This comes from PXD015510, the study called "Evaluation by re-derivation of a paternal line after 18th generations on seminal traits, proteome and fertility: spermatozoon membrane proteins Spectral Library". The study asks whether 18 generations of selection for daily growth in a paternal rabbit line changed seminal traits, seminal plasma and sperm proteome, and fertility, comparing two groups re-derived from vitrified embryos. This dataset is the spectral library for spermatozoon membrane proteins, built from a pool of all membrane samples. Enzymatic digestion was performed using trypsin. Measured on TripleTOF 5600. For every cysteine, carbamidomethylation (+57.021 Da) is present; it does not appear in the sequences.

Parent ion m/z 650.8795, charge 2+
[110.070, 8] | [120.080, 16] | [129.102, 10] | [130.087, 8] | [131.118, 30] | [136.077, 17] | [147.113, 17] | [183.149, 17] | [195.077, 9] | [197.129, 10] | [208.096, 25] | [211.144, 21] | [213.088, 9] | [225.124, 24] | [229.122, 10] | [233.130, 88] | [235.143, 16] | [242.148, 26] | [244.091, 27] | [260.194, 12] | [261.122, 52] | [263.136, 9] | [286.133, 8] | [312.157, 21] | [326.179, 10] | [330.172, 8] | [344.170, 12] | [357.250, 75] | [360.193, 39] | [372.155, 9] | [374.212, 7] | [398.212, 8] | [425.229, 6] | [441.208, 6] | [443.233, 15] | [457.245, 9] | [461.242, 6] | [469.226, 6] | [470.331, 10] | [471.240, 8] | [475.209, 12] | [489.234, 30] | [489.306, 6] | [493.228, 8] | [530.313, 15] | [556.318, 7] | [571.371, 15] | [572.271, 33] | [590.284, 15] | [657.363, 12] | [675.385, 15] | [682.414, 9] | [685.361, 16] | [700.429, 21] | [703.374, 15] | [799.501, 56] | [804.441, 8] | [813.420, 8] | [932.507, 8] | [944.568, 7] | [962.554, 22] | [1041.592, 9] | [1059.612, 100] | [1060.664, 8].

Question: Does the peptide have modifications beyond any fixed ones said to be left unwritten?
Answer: No reportable modification.

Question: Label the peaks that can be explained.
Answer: {"y1 +K": 147.113, "y2 +L": 260.194, "y3 +P": 357.250, "y4 +L": 470.331, "y5 +T": 571.371, "y6 +E": 700.429, "y7 +V": 799.501, "y8 +Y": 962.554, "y9 +P": 1059.612, "y9^2+": 530.313, "b2 +LQ": 242.148, "y1-18": 129.102, "y1-17": 130.087, "y6-18": 682.414, "y9-18": 1041.592, "b2-17": 225.124, "b7-18": 813.420, "internal PYV": 360.193, "internal PYVE": 489.234, "internal YVET": 493.228, "internal PYVET": 590.284, "immonium Y": 136.077}

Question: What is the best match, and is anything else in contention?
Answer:
1. LQPYVETLPLK (prob. 99%)

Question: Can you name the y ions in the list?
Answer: y1, y2, y3, y4, y5, y6, y7, y8 and y9.

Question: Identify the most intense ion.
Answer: m/z 1059.612 is y9: the last 9 residues (PYVETLPLK), charge 1+.

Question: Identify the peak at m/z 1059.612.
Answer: m/z 1059.612 is labelled y9, which refers to the last 9 residues (PYVETLPLK), charge 1+.